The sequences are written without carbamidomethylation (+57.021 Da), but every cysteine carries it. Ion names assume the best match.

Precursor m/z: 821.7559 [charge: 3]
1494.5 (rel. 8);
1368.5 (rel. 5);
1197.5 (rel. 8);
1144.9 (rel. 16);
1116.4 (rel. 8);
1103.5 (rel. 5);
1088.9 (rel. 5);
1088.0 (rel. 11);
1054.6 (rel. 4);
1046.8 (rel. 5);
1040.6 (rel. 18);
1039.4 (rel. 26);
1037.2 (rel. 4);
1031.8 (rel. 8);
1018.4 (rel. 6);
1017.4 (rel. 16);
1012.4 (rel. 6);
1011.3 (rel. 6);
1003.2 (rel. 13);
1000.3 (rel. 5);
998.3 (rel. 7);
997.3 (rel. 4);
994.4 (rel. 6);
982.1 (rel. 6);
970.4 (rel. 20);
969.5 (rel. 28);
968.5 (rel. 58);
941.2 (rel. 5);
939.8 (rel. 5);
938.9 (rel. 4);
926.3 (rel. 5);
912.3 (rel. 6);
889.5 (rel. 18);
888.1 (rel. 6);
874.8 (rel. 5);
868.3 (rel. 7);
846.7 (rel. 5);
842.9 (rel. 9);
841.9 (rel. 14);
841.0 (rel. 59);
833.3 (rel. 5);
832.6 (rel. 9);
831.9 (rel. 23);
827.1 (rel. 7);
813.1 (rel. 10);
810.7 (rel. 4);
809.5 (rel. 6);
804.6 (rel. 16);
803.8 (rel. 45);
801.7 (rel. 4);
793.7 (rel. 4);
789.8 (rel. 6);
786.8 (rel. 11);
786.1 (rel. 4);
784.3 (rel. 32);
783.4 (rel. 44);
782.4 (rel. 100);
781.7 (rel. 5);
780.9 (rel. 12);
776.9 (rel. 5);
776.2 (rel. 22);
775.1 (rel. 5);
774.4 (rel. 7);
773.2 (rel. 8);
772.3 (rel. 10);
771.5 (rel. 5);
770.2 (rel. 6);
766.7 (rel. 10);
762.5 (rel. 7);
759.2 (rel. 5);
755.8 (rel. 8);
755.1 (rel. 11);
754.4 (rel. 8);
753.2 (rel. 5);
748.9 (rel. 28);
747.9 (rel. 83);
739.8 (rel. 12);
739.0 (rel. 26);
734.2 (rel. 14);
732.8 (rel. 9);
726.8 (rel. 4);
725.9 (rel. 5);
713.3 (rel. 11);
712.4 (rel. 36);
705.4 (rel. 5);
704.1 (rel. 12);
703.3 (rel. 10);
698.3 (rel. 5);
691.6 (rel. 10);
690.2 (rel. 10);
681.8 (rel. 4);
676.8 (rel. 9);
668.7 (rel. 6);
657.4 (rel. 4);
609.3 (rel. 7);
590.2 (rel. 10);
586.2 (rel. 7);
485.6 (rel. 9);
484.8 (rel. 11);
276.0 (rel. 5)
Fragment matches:
m/z 782.4: y7
m/z 747.9: b15++
m/z 841.0: b16++
m/z 968.5: y8
m/z 783.4: y7 isotope
m/z 712.4: b14++
m/z 969.5: y8 isotope
m/z 1039.4: y9
m/z 739.0: b15-H2O++
m/z 831.9: b16-H2O++
m/z 889.5: b17++
m/z 1040.6: y9 isotope
m/z 1144.9: b22++
m/z 1003.2: b19++
m/z 1088.0: b21++
m/z 484.8: y8++
m/z 703.3: b14-H2O++
m/z 676.8: b13++
m/z 1031.8: b20++
m/z 1494.5: b15
m/z 586.2: y5
m/z 938.9: b18++
Match: QIEGHTICALGDGAAWPVQGLIR isolated at M+1
Confidence: fairly confident, 85%
Modifications: only the fixed ones; Monoisotopic mass: 2461.2536 Da; Residues whose order the peaks leave open: Q1-G13

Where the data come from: The proteins underwent trypsin digestion. Ions fragmented via CID. Low-resolution MS/MS; allow 0.5 m/z on fragment masses.